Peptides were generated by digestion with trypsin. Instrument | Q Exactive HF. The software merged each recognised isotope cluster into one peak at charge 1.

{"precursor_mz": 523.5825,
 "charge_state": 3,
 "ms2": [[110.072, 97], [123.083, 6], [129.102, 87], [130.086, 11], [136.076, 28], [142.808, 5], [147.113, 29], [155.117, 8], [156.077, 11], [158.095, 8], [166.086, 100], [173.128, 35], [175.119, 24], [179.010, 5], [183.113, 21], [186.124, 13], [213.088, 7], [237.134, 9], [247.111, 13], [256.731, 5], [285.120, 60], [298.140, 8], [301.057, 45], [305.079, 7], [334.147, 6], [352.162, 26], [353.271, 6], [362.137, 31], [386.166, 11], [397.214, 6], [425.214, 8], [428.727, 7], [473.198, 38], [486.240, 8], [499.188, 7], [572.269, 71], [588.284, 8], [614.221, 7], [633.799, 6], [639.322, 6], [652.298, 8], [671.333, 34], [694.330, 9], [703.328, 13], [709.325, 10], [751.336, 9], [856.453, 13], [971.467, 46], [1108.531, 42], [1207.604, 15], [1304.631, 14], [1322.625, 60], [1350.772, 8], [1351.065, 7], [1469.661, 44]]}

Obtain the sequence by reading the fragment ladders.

The precursor m/z of 523.5825 at charge 3+ translates to a neutral mass of 1567.726 Da.

y ladder from the C-terminus, baseline water + proton = 19.018:
y2 285.120: +266.102 = a gap (could be E + H, in either order)
y3 386.166: +101.046 = T
y4 473.198: +87.032 = S
y5 572.269: +99.071 = V
y6 671.333: +99.064 = V
y8 856.453: +185.120 = a gap (could be G + K, in either order)
y9 971.467: +115.014 = D
y10 1108.531: +137.064 = H
y11 1207.604: +99.073 = V
y12 1322.625: +115.021 = D
y13 1469.661: +147.036 = M(+15.99)
Mass difference, last y ion to MH+: 99.07 = V

In the b series, reading runs from the N-terminus and begins at a proton (1.007):
b2 247.111: +246.104 = a gap (could be M(+15.99) + V, in either order)
b3 362.137: +115.026 = D

Sequence with mass gaps: VM[Oxidation]DVHD[185.120]VVST[266.102].

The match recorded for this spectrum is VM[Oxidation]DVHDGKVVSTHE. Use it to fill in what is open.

The gap of 185.120 is GK, calculated 185.116.
The gap of 266.102 is HE, calculated 266.102.
Calculated mass 1567.730 Da; observed 1567.726 Da.

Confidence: 0.99
Peaks accounted for:
| m/z | ion |
|---|---|
| 110.07 | imm H |
| 572.27 | y(5) |
| 1322.63 | y(12) |
| 285.12 | y(2) |
| 971.47 | y(9) |
| 1469.66 | y(13) |
| 1108.53 | y(10) |
| 473.20 | y(4) |
| 671.33 | y(6) |
| 362.14 | b(3) |
| 352.16 | internal DVH |
| 183.11 | b(2)-CH4SO |
| 1207.60 | y(11) |
| 1304.63 | y(12)-H2O |
| 247.11 | b(2) |
| 856.45 | y(8) |
| 186.12 | internal GK |
| 386.17 | y(3) |
| 237.13 | internal VH |
| 425.21 | internal VSTH |
| 486.24 | y(9)++ |
| 298.14 | b(3)-CH4SO |
| 428.73 | y(8)++ |
| 633.80 | b(12)-H2O++ |
| 334.15 | a(3) |